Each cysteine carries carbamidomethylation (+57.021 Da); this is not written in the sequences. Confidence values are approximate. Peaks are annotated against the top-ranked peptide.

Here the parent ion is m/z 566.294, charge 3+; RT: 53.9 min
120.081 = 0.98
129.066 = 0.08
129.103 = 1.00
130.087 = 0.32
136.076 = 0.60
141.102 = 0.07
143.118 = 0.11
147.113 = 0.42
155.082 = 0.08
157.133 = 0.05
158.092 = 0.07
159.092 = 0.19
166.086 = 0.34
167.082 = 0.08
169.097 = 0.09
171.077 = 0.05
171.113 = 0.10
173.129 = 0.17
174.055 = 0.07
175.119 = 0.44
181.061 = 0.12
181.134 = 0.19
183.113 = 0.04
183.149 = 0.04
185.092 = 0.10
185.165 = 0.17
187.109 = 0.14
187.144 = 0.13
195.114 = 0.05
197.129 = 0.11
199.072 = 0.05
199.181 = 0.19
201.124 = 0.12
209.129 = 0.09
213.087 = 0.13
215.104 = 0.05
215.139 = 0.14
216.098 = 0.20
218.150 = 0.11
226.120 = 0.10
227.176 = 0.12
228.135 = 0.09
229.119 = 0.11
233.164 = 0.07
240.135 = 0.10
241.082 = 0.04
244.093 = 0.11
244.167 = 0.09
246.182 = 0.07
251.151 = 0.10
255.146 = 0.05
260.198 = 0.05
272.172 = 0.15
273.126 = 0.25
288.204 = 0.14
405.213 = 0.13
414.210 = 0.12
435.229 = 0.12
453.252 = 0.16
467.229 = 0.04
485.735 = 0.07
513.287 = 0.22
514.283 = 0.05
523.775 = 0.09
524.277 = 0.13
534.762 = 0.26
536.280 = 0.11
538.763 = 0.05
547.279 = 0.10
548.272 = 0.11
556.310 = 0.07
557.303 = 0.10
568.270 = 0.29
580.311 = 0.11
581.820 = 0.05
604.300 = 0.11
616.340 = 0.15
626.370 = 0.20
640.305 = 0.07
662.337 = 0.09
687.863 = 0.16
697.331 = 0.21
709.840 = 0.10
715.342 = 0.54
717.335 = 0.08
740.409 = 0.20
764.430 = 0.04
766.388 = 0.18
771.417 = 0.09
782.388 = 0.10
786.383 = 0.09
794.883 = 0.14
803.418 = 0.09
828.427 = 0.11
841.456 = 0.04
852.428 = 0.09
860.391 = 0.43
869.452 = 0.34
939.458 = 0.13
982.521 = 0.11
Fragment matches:
m/z 120.08: imm. F
m/z 136.08: imm. Y
m/z 158.09: y1-NH3
m/z 175.12: y1
m/z 405.21: y3
m/z 414.21: b3
m/z 435.23: b7^2
m/z 513.29: b4
m/z 568.27: y4
m/z 626.37: b5
m/z 697.33: y5-H2O
m/z 715.34: y5
m/z 740.41: b6
m/z 828.43: y6
m/z 841.46: a7
m/z 852.43: b7-NH3
m/z 869.45: b7
m/z 939.46: y7-H2O
m/z 982.52: b8
Sequence: RQEVINELFYTER
Estimated probability: 99%
Mods: none | Bond coverage: 9 of 12

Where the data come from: Species listed for the study: Homo sapiens and Mus musculus. Experimental condition: strain: hiPSC-derived induced neurons; material: induced neurons; time: 3 weeks; extract: postsynaptic density fraction. Peptides were produced with trypsin as the protease. Fragmentation: HCD; instrument: Q Exactive.